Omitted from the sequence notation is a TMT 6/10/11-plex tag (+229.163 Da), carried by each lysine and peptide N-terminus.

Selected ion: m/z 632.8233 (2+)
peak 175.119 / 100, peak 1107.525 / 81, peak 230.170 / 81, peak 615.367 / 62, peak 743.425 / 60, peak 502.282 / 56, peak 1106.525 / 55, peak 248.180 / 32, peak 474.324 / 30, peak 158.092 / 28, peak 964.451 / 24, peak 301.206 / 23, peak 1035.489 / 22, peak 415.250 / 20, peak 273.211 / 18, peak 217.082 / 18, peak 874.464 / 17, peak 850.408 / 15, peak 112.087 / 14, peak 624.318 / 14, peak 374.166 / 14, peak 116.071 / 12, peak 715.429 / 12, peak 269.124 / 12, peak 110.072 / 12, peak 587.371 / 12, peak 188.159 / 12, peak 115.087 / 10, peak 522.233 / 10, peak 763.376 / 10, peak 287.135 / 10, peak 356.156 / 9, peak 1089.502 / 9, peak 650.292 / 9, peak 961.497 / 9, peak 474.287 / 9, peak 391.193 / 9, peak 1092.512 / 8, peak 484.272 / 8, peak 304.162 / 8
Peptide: ANSLQMSER
Estimated confidence: 99%
Elemental formula: C48[13C]4H90N15[15N]O18S
From protein: Nebulin (NEB, F6U1P4)
Location: 4167-4175
Neutral mass: 1263.632 Da
Residues whose order the peaks leave open: none
Annotation: imm(R-NH3) (112.087), y1-NH3 (158.092), y1 (175.119), int. SE (217.082), tag ion (230.170), a1 (273.211), y2-NH3 (287.135), b1 (301.206), y2 (304.162), y3-NH3 (374.166), y3 (391.193), b2 (415.250), a3 (474.287), b3-H2O (484.272), b3 (502.282), y4 (522.233), a4 (587.371), b4 (615.367), prec-NH3 2+ (624.318), y5 (650.292), a5 (715.429), b5 (743.425), y6 (763.376), y7 (850.408), b6 (874.464), b7 (961.497), y8 (964.451)

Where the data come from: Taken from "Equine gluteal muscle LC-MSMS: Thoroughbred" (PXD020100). Origin (species): Equus caballus. Conditions of this sample: strain: Thoroughbred; material: gluteus medius muscle; mixed groups: 5 RER-susceptible and 5 control horses in one TMT11 multiplex. Proteins were digested with trypsin. The data come from Q Exactive HF.